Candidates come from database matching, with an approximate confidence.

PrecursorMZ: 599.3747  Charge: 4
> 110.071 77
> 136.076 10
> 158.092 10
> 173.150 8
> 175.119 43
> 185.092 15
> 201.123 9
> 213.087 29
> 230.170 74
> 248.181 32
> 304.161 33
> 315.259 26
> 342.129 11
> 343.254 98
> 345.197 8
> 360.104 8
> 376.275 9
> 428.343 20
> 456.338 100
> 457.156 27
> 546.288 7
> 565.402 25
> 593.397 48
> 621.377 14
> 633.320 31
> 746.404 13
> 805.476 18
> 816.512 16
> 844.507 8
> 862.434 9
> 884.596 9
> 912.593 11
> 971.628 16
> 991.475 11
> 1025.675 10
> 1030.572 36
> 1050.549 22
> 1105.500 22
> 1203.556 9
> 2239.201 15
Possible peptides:
- (tmt)-DK(tmt)PLIIYK(tmt)N(deam)GTSK(tmt) (confidence 75%)
- another sequence or form (confidence 25%)
Precursor neutral mass: 2393.470 Da
Explained peaks: y1 = 376.275, y4 = 621.377, b1 = 345.197, b4 = 912.593, b5 = 1025.675, a4 = 884.596, immonium Y = 136.076, intact tag = 230.170

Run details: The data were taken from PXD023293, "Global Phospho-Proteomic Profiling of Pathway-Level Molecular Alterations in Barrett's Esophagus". The origin of the sample is Homo sapiens. Recorded for this sample: material: esophageal biopsy; multiplexed: Barrett's esophagus, paired adjacent normal and non-Barrett's control biopsies. The protease here was trypsin. Which instrument? Q Exactive HF-X. Charge deconvolution was applied to those fragments whose charge was readable.